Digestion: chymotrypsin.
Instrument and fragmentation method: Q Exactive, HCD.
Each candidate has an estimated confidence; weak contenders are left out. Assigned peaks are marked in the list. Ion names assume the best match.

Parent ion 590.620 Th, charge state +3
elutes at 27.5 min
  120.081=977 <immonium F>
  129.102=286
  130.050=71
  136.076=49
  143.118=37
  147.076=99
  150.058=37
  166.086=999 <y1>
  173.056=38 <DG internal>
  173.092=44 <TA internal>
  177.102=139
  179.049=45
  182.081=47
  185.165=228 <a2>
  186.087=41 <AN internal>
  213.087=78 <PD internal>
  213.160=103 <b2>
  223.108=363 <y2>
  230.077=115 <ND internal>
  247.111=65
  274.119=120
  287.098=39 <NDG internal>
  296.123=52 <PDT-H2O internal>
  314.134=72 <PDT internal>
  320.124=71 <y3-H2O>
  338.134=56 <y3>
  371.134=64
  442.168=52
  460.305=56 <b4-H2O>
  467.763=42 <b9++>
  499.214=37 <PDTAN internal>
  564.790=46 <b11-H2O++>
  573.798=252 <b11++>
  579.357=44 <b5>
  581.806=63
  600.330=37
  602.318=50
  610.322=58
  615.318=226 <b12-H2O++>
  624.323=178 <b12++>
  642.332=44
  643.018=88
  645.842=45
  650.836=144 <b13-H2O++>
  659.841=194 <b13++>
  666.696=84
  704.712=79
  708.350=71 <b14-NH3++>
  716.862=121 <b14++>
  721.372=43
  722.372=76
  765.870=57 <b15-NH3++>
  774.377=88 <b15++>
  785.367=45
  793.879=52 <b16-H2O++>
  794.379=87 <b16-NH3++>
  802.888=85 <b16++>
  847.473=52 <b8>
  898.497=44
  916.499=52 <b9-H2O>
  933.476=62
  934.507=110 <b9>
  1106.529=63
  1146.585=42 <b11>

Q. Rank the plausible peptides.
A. VLKHTGPNSPDTANDGF (99%)

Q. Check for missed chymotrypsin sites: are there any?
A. missed=1; after L2.

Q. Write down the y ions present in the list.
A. y1, y2 and y3.